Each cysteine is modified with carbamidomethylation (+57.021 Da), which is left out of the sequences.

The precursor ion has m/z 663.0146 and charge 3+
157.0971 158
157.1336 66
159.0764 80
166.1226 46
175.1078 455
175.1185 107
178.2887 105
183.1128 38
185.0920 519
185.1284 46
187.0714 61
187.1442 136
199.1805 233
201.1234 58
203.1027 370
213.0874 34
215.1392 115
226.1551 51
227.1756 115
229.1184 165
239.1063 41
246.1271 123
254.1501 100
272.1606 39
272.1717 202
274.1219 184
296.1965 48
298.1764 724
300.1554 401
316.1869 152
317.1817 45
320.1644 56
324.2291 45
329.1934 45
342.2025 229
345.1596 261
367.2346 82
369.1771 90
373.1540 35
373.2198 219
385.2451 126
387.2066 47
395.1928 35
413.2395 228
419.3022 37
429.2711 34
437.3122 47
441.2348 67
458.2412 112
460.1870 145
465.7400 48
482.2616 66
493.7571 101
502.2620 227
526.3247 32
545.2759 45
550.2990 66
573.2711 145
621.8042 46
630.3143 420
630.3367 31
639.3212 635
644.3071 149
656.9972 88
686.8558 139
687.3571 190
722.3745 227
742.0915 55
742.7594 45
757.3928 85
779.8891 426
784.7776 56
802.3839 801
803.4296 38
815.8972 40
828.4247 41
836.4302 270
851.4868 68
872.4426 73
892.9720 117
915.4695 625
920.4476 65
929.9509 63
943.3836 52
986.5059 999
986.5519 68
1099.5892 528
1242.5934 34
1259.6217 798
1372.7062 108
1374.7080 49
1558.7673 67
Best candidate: TTLLDAICLALYHETPR (0.99)
Monoisotopic mass: 1986.0244 Da | Share of listed intensity explained: 82% | Protein: Nuclease SbcCD subunit C (sbcC, P13458) | Location: 44-60 | Organism: Escherichia coli | Neutral mass: 1986.022 Da | Order not fixed by the main ion series: none
Labelled peaks: internal-AI-CO (157.1336), internal-DA-CO (159.0764), a2 (175.1078), y1 (175.1185), b2-H2O (185.0920), internal-AI (185.1284), internal-DA (187.0714), internal-TL-CO (187.1442), internal-LL-CO (199.1805), internal-LD-CO (201.1234), b2 (203.1027), internal-TL (215.1392), internal-LL (227.1756), internal-LD (229.1184), internal-IC-CO (246.1271), y2 (272.1717), internal-IC (274.1219), b3-H2O (298.1764), internal-LDA (300.1554), b3 (316.1869), y5²⁺ (320.1644), internal-LLD (342.2025), internal-AIC (345.1596), y3 (373.2198), internal-ICL (387.2066), internal-LLDA (413.2395), b4 (429.2711), y7²⁺ (458.2412), internal-DAIC (460.1870), y8²⁺ (493.7571), y4 (502.2620), y9²⁺ (550.2990), y10-NH3²⁺ (621.8042), y10²⁺ (630.3143), y5 (639.3212), y11²⁺ (686.8558), y11²⁺ M+1 (687.3571), y12²⁺ (722.3745), y13²⁺ (779.8891), y6 (802.3839), y14²⁺ (836.4302), y15²⁺ (892.9720), y7 (915.4695), y8 (986.5059), y9 (1099.5892), y10-NH3 (1242.5934), y10 (1259.6217), y11 (1372.7062), y13 (1558.7673)

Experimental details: Material from Escherichia coli was analysed. Experimental condition: run type: fraction series; strain: K12; material: affinity pull-down eluate from cell lysate; genotype: SPA-tagged yacL; treatment: anti-FLAG pull-down, bait YacL; extract: sulfo-SDA crosslinked tryptic peptides, peptide size exclusion fraction; fraction: SEC fraction 08. Cleaved with trypsin. The mass spectrometer was Orbitrap Fusion Lumos.